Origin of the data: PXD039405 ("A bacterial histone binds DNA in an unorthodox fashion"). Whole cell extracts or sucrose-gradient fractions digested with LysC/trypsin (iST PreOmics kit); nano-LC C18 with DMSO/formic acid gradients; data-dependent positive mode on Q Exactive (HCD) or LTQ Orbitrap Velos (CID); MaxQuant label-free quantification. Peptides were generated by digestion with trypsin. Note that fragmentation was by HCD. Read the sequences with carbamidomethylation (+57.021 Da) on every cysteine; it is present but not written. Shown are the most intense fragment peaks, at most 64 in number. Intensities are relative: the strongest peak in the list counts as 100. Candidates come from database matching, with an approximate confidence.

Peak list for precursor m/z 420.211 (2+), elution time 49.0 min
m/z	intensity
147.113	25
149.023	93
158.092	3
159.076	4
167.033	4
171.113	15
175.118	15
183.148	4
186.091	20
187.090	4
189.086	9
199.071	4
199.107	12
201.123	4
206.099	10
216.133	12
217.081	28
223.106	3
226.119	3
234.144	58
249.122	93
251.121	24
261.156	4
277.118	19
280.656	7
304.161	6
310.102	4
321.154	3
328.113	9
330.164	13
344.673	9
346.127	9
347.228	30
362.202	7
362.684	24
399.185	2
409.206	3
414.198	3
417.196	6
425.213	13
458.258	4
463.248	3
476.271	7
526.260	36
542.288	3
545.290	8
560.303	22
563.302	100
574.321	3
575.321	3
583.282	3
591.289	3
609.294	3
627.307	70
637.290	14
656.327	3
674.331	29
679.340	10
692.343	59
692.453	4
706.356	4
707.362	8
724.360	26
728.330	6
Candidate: FESELSK - 0.99
Modifications: none | Molecular formula: C37H58N8O14 | Monoisotopic mass: 838.4072 Da | Intensity explained: 48% | Bonds covered: 6 of 6 | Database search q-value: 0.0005 | Observed mass: 838.407 Da
Peaks accounted for: {"y1": 147.11, "internal-ES-CO": 189.09, "internal-ES-H2O": 199.07, "internal-LS": 201.12, "y2-H2O": 216.13, "internal-ES": 217.08, "y2": 234.14, "a2": 249.12, "b2": 277.12, "internal-SEL": 330.16, "y3": 347.23, "internal-SELS": 417.20, "y4-H2O": 458.26, "y4": 476.27, "y5-H2O": 545.29, "y5": 563.30, "y6-H2O": 674.33, "y6": 692.34}